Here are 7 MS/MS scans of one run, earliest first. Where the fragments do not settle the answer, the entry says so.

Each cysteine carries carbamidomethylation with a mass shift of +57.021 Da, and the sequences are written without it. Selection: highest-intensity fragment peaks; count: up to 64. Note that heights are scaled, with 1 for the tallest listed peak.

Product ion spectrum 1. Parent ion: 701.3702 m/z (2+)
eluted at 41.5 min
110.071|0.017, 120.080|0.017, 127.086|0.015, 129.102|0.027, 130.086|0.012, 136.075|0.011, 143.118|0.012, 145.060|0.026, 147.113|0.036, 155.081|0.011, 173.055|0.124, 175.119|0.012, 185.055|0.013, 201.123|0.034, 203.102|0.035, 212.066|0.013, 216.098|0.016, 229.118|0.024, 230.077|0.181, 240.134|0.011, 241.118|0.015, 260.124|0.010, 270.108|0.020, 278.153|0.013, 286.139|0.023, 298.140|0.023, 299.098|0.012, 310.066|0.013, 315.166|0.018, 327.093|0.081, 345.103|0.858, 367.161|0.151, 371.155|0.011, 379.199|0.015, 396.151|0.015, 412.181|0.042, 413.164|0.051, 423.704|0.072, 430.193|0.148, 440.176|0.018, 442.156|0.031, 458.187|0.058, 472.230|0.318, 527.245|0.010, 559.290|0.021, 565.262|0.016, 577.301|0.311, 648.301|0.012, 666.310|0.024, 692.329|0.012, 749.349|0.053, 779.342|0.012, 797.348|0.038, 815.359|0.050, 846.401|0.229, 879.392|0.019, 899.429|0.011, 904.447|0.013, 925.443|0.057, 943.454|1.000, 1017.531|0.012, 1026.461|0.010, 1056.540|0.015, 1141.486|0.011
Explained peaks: 147.113: y1 +K, 904.447: y9, 1017.531: y10 +I, 286.139: b3 +GLD, 129.102: y1-H2O, 130.086: y1-NH3, 143.118: a2
Match: GLDVIQQAQSGTGK
Confidence: fair
Runners-up: none found
Probably co-isolated: DGGDIPPGDPTTMK, 2+, precursor 700.82. Ions: 173.055: b2, 230.077: b3, 278.153: y2, 345.103: b4, 379.199: y3, 458.187: b5, 577.301: y5, 692.329: y6, 749.349: y7, 846.401: y8, 943.454: y9, 1056.540: y10

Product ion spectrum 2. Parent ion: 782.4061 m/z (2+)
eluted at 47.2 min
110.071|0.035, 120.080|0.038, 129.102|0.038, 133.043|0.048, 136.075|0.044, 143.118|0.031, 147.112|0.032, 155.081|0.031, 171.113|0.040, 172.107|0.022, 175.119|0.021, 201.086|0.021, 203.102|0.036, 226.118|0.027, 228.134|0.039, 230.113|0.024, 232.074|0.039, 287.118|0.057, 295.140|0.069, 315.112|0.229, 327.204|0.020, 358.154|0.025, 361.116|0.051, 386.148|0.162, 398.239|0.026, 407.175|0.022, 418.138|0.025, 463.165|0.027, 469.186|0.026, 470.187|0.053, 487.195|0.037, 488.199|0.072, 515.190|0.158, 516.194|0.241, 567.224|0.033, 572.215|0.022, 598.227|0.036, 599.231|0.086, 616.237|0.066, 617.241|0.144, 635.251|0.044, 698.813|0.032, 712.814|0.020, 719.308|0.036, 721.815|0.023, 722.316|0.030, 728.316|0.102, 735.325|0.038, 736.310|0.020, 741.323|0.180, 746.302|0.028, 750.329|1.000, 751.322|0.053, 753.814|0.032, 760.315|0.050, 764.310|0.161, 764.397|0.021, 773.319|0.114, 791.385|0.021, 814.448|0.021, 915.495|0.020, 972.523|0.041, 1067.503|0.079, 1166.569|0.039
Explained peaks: 147.112: y1 +K, 791.385: y8, 1067.503: y10 +FE, 1166.569: y11 +V, 171.113: b2 +AV, 398.239: b4 +VQ, 129.102: y1-H2O, 143.118: a2, 120.080: F immonium
Match: AVVQVFEGTSGIDNK
Confidence: tentative
Runners-up: none found

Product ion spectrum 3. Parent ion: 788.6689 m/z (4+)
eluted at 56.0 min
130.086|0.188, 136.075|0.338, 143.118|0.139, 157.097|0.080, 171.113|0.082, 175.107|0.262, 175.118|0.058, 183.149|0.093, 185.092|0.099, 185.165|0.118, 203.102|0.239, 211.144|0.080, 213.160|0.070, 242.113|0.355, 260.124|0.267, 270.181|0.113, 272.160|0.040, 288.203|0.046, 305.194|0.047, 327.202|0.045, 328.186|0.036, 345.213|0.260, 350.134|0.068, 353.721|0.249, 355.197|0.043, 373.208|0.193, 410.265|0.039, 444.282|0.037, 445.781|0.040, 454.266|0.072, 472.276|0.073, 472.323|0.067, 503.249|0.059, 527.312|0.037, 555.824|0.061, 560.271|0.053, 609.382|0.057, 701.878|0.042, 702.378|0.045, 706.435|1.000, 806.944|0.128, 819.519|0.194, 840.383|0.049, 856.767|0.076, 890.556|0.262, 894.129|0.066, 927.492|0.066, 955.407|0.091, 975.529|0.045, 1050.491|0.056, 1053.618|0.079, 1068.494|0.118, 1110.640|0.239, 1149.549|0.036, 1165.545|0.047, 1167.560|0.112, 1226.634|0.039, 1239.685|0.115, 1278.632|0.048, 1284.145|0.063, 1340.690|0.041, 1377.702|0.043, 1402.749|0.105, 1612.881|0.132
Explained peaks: 175.118: y1 +R, 288.203: y2 +L, 472.323: y4 +AI, 609.382: y5 +H, 305.194: y5++, 706.435: y6 +P, 353.721: y6++, 819.519: y7 +L, 410.265: y7++, 890.556: y8 +A, 445.781: y8++, 1053.618: y9 +Y, 527.312: y9++, 1110.640: y10 +G, 555.824: y10++, 1239.685: y11 +E, 1402.749: y12 +Y, 701.878: y12++, 1612.881: y14 +PI, 806.944: y14++, 975.529: y17++ +HTV, 1226.634: y23++, 1284.145: y24++ +D, 203.102: b2 +TT, 260.124: b3 +G, 373.208: b4 +I, 472.276: b5 +V, 185.092: b2-H2O, 242.113: b3-H2O, 355.197: b4-H2O, 454.266: b5-H2O, 175.107: a2, 345.213: a4, 444.282: a5, 143.118: int(GI-CO), 157.097: int(GV), 171.113: int(GI), 183.149: int(PI-CO), 185.165: int(IV-CO), 211.144: int(PI), 213.160: int(IV), 270.181: int(GIV), 272.160: int(TGI), 328.186: int(VLD), 350.134: int(YEG), 503.249: int(PIYE), 560.271: int(PIYEG), 136.075: Y immonium, 702.378: y12++ 13C
Match: TTGIVLDSGDGVSHTVPIYEGYALPHAILR
Confidence: firm
Runners-up: none found
Chemical formula: C142H223N37O44; Backbone bonds with an ion: 19 of 29

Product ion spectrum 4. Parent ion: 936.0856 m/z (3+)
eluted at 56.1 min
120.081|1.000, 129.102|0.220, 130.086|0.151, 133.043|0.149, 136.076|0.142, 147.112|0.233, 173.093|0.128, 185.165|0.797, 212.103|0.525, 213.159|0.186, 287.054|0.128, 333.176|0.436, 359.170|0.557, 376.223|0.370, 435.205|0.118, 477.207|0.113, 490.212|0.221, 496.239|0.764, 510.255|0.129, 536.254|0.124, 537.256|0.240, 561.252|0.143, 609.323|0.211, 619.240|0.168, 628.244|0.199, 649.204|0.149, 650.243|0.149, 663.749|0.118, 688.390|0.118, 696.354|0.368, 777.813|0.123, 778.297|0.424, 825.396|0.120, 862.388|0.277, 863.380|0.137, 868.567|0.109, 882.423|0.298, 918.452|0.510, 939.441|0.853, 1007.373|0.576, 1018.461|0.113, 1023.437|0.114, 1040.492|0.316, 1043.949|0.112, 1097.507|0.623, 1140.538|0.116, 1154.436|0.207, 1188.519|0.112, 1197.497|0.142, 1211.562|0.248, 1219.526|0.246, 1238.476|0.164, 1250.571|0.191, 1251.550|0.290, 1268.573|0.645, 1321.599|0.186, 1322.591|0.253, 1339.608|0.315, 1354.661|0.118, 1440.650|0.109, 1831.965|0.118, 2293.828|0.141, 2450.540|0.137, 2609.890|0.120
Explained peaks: 147.112: y1 +K, 333.176: y3 +GE, 496.239: y4 +Y, 609.323: y5 +I, 696.354: y6 +S, 825.396: y7 +E, 882.423: y8 +G, 939.441: y9 +G, 1040.492: y10 +T, 1097.507: y11 +G, 1268.573: y13 +GN, 1339.608: y14 +A, 1440.650: y15 +T, 213.159: b2 +VI, 862.388: b7, 1219.526: b11, 129.102: y1-H2O, 130.086: y1-NH3, 1250.571: y13-H2O, 1251.550: y13-NH3, 1321.599: y14-H2O, 1322.591: y14-NH3, 1043.949: y21-H2O++, 185.165: a2, 173.093: int(TA), 212.103: int(PN), 359.170: int(PNF), 490.212: int(PNFM), 650.243: int(PNFMC), 778.297: int(PNFMCQ), 120.081: F immonium, 133.043: C(cam) immonium, 136.076: Y immonium
Match: VIPNFMCQGGDFTAGNGTGGESIYGEK
Confidence: firm
Runners-up: none found
Chemical formula: C120H180N32O42S2; Backbone bonds with an ion: 16 of 26; From protein: Peptidyl-prolyl cis-trans isomerase (BnaC03g60160D, A0A078DMP0)

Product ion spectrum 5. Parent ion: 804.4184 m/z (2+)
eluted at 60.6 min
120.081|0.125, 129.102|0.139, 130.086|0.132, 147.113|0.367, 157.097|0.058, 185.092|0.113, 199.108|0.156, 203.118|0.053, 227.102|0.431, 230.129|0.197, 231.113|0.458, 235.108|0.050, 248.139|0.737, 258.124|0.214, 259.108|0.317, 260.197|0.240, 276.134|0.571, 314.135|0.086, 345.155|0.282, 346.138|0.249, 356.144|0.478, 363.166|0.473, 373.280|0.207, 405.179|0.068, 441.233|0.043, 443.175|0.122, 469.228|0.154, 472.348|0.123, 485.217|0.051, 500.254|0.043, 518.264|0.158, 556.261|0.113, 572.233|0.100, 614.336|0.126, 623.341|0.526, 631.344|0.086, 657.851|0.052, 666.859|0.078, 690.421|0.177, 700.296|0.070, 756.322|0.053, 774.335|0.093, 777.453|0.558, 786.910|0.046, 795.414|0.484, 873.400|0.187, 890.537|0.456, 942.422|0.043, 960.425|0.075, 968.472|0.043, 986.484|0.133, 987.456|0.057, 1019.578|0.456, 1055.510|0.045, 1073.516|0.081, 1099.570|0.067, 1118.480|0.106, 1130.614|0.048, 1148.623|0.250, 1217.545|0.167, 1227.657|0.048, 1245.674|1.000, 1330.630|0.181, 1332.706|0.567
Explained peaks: 147.113: y1 +K, 260.197: y2 +I, 373.280: y3 +L, 472.348: y4 +V, 690.421: y6 +SM, 777.453: y7 +S, 890.537: y8 +I, 1019.578: y9 +E, 1148.623: y10 +E, 1245.674: y11 +P, 623.341: y11++, 1332.706: y12 +S, 666.859: y12++, 276.134: b2 +QF, 363.166: b3 +S, 129.102: y1-H2O, 130.086: y1-NH3, 1130.614: y10-H2O, 1227.657: y11-H2O, 614.336: y11-H2O++, 657.851: y12-H2O++, 258.124: b2-H2O, 259.108: b2-NH3, 345.155: b3-H2O, 346.138: b3-NH3, 572.233: b5-NH3, 700.296: b6-H2O, 1118.480: b10-H2O, 1217.545: b11-H2O, 1330.630: b12-H2O, 248.139: a2, 795.414: precursor-H2O++, 157.097: int(SP-CO), 185.092: int(SP), 199.108: int(PE-CO), 227.102: int(PE), 235.108: int(FS), 314.135: int(SPE), 356.144: int(PEE), 405.179: int(SSMV), 443.175: int(SPEE), 469.228: int(PEEI), 556.261: int(PEEIS), 120.081: F immonium
Match: QFSPEEISSMVLIK
Confidence: firm
Runners-up: none found
Chemical formula: C72H118N16O23S; Backbone bonds with an ion: 11 of 13

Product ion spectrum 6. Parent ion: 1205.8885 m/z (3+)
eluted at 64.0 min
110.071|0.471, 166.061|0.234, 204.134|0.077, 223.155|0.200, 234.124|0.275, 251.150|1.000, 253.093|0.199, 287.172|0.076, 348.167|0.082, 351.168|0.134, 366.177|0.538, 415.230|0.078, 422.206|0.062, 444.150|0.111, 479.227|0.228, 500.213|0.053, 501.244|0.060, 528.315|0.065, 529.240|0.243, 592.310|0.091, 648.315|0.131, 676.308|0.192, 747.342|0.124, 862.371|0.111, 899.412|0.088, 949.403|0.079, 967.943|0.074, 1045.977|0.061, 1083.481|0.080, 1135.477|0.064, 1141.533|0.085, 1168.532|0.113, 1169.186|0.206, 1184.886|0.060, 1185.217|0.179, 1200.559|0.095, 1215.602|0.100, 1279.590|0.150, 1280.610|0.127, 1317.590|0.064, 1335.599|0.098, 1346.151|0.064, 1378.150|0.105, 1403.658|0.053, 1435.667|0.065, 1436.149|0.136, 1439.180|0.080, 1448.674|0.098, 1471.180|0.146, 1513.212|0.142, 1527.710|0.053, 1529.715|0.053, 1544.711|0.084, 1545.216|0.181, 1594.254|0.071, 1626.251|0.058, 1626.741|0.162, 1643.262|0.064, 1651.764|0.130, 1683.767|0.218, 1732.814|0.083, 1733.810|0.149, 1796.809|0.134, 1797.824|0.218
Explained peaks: 204.134: y2 +GK, 351.168: y3 +M(+15.99), 422.206: y4 +A, 479.227: y5 +G, 592.310: y6 +L, 1083.481: y10, 1279.590: y12 +PV, 1527.710: y14 +FT, 1796.809: y17 +PGD, 251.150: b2 +LH, 366.177: b3 +D, 529.240: b4 +Y, 676.308: b5 +F, 747.342: b6 +A, 862.371: b7 +D, 949.403: b8 +S, 1135.477: b9 +W, 1335.599: b11 +TV, 1448.674: b12 +L, 287.172: y3-CH4SO, 415.230: y5-CH4SO, 528.315: y6-CH4SO, 1215.602: y12-CH4SO, 1732.814: y17-CH4SO, 348.167: b3-H2O, 1317.590: b11-H2O, 223.155: a2, 501.244: a4, 648.315: a5, 253.093: int(HD), 110.071: H immonium, 1733.810: y17-CH4SO 13C, 1797.824: y17 13C
Match: LHDYFADSWTVLFSHPGDFTPVCTTELGAM(+15.99)GK
Confidence: firm
Runners-up: none found
Chemical formula: C164H235N39O50S2; Backbone bonds with an ion: 19 of 31

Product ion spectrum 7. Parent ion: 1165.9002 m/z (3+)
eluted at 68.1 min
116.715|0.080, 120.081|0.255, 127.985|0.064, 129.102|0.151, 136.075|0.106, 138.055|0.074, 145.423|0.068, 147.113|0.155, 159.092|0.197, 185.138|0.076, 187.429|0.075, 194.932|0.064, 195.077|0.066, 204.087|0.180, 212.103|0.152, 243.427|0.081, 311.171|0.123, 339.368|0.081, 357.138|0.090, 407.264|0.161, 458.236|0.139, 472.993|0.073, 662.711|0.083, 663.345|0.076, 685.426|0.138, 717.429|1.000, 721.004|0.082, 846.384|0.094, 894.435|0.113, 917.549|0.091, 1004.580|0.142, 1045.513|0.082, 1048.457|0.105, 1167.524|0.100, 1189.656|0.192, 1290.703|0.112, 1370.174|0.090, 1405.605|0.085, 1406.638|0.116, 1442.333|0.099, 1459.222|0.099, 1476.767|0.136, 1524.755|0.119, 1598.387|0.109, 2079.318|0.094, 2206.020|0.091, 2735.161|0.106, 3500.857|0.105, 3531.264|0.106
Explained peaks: 147.113: y1 +K, 407.264: y3 +FI, 717.429: y6 +PNV, 917.549: y8 +TV, 1004.580: y9 +S, 1189.656: y11 +GQ, 1290.703: y12 +T, 1476.767: y13 +W, 846.384: b7, 1048.457: b9 +SD, 2206.020: b20, 129.102: y1-H2O, 212.103: int(PN), 311.171: int(VPN), 458.236: int(PNVF), 120.081: F immonium, 159.092: W immonium
Match: VLELDEM(+15.99)SDGGEIQSALSEWTGQSTVPNVFIK
Confidence: good
Runners-up: none found
Chemical formula: C152H239N37O55S; Backbone bonds with an ion: 10 of 31

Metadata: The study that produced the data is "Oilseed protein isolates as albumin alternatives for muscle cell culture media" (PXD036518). Experimental condition: organism: Brassica napus; material: rapeseed protein isolate; extract: alkaline extraction, acid precipitation, soluble at pH 7.2, ultrafiltration 3 kDa. The proteins underwent trypsin digestion. The spectra come from Orbitrap Exploris 480, and fragmentation was by HCD.